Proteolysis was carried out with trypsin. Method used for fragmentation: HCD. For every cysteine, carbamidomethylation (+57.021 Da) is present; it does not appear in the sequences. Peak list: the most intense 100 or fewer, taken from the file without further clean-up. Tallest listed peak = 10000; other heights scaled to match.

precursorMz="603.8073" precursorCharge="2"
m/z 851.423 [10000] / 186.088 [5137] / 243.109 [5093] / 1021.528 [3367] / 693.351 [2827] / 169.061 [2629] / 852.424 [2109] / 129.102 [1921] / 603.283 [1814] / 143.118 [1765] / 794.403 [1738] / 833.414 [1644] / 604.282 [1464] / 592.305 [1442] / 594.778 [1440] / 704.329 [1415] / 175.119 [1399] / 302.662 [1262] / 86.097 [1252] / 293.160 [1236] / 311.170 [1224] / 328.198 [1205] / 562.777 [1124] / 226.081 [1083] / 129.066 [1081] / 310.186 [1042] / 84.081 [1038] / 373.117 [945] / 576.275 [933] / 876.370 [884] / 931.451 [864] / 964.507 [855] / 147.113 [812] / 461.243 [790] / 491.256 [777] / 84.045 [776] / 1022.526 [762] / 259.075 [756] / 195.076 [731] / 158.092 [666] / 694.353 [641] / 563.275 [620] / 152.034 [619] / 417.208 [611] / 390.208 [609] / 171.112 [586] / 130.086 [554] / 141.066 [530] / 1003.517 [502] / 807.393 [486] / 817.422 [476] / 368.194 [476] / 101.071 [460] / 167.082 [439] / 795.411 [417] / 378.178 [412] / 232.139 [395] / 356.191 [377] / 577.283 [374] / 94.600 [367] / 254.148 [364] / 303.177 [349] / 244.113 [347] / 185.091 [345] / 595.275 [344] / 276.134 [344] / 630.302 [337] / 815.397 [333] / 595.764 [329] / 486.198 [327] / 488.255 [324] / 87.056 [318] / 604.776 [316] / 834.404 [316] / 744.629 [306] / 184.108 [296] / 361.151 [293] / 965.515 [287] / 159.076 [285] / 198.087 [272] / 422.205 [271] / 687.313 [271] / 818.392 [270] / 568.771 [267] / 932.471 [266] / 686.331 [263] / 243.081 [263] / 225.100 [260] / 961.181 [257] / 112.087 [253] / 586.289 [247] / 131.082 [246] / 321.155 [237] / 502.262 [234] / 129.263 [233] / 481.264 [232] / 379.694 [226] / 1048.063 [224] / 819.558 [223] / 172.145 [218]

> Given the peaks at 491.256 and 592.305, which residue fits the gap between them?
The difference is 101.049, which corresponds to threonine (T), residue mass 101.048.

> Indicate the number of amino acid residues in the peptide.
12 residues.

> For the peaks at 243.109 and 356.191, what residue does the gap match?
Observed difference: 113.082. Matching residue: leucine or isoleucine (L/I). Residue mass: 113.084.

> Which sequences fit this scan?
GQGIGTTTTSQR, very strong, 99%

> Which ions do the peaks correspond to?
Imm-Q-NH3: 84.045
Imm-L/I: 86.097
Imm-Q: 101.071
Imm-R-NH3: 112.087
internal GT-CO: 131.082
internal GT-H2O: 141.066
internal GI-CO: 143.118
a2: 158.092
internal GT: 159.076
b2-NH3: 169.061
internal GI: 171.112
y1: 175.119
b2: 186.088
b3-H2O: 225.100
b3-NH3: 226.081
b3: 243.109
b3 isotope: 244.113
y2: 303.177
a4: 328.198
b4: 356.191
y3: 390.208
y8-H2O^2: 417.208
y4: 491.256
y10-H2O^2: 502.262
y5: 592.305
y6: 693.351
y6 isotope: 694.353
y7: 794.403
y7 isotope: 795.411
y8-H2O: 833.414
y8: 851.423
y8 isotope: 852.424
y9: 964.507
y9 isotope: 965.515
y10-H2O: 1003.517
y10: 1021.528
y10 isotope: 1022.526

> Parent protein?
COP9 signalosome complex subunit 6 (EmuJ_000331200, A0A068Y0F5), residues 333 to 344.

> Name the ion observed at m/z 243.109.
m/z 243.109 corresponds to b3, i.e. the first 3 residues (GQG), charge 1+.